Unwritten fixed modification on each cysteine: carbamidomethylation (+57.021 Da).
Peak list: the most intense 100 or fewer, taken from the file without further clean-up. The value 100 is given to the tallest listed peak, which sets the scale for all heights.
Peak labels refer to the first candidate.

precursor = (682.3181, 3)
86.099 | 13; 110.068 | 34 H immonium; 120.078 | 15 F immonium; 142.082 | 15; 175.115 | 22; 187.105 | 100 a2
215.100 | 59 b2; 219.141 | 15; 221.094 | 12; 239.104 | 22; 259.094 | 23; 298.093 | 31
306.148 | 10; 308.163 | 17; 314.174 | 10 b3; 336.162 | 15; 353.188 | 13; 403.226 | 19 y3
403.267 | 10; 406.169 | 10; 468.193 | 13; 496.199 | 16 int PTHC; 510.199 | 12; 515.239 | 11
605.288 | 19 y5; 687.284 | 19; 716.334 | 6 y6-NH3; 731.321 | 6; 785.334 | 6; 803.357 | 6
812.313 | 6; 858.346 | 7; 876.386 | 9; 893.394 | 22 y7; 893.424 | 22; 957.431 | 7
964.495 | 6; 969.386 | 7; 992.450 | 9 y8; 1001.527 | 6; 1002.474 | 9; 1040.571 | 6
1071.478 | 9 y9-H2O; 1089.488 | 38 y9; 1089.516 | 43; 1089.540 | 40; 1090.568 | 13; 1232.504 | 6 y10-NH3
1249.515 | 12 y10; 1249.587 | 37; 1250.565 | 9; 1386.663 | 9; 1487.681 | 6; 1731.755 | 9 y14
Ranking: {"DVVFPTHCPVCQSDVER": "99%"}
Formula: C86H133N25O29S2; Precursor error: +8.9 ppm; Matched intensity: 41%; Source protein: DNA ligase (ligA, A6TC47); Protein's organism: Klebsiella pneumoniae

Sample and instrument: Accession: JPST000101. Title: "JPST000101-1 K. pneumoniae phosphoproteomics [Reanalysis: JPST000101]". organism=Klebsiella pneumoniae. Sample conditions: extract: phosphopeptide enrichment. The digestion used trypsin. The instrument was TripleTOF 5600.